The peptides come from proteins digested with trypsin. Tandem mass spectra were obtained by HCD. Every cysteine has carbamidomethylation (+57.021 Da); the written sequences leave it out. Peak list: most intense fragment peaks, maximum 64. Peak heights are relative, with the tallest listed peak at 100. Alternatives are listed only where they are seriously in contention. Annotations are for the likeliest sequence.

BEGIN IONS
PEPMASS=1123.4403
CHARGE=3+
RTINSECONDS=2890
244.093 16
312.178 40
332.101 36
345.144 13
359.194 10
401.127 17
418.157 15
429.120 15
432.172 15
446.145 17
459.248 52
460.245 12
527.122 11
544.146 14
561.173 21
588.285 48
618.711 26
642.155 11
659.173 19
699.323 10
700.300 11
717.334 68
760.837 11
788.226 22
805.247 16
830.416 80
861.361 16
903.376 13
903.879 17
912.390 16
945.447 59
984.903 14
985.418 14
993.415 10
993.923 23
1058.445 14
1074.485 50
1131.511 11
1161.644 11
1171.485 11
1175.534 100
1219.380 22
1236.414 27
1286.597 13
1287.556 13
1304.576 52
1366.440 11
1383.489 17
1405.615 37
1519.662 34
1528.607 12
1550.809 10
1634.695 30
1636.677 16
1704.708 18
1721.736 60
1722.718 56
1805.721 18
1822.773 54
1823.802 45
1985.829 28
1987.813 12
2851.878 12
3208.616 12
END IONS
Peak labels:
- y2 +HR, 312.178
- y3 +F, 459.248
- y4 +E, 588.285
- y5 +E, 717.334
- y6 +I, 830.416
- y7 +D, 945.447
- y8 +E, 1074.485
- y9 +T, 1175.534
- y10 +E, 1304.576
- y11 +T, 1405.615
- y12 +N, 1519.662
- y13 +D, 1634.695
- y14 +S, 1721.736
- y14++, 861.361
- y15 +T, 1822.773
- y16 +Y, 1985.829
- y16++, 993.415
- b3 +CGN, 332.101
- b4 +N, 446.145
- b5 +D, 561.173
- b7 +DE, 805.247
- b11, 1236.414
- b12 +F, 1383.489
- y5-H2O, 699.323
- y5-NH3, 700.300
- y10-NH3, 1287.556
- y14-NH3, 1704.708
- y15-NH3, 1805.721
- y15-NH3++, 903.376
- y16-NH3++, 984.903
- y17-NH3++, 1058.445
- b4-NH3, 429.120
- b5-NH3, 544.146
- b6-NH3, 659.173
- b7-NH3, 788.226
- b11-NH3, 1219.380
- b12-NH3, 1366.440
- internal-NE, 244.093
- internal-TSDN, 418.157
- internal-ESTN, 432.172
- y15-NH3++ iso1, 903.879
- y16++ iso1, 993.923
Match: CGNNDDESTNEFYTSDNTETEDIEEFHR [0.99]
Modifications: only the fixed ones
Calculated mass: 3367.2967 Da
Explained intensity: 78%
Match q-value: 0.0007
Observed mass: 3367.299 Da
Cleavage: one end was not made by the enzyme
Order taken from the database: C1-N3, D6-E7, S8-E11, H27-R28